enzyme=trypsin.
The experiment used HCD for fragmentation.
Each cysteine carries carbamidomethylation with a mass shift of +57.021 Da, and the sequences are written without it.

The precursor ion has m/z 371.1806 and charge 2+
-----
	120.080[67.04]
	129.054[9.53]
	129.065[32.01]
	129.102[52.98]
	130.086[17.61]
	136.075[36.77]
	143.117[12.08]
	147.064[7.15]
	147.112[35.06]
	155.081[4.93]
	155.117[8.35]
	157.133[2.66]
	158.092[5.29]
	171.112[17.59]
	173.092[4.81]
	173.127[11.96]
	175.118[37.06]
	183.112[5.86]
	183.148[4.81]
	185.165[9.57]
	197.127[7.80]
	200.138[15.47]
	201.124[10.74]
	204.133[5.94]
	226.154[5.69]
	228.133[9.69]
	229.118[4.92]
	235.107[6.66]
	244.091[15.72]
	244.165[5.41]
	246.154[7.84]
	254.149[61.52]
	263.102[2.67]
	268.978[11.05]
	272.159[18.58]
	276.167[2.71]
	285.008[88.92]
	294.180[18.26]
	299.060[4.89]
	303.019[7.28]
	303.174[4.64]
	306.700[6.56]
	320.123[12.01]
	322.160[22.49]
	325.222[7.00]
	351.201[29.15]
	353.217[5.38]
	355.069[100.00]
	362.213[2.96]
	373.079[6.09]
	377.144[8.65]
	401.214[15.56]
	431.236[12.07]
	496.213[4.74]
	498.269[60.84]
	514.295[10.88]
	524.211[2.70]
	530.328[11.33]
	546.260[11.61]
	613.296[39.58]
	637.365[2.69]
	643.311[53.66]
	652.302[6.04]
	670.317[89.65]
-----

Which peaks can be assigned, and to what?
imm. F 120.080
b(2) 129.065
y(1)-18 129.102
y(1)-17 130.086
y(1) 147.112
b(3) 244.091
y(2)-18 276.167
y(2) 294.180
internal GDF 320.123
y(3) 351.201
internal GDFG 377.144
y(4) 498.269
y(5) 613.296
y(6)-18 652.302
y(6) 670.317

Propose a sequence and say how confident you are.
AGDFGFK 0.99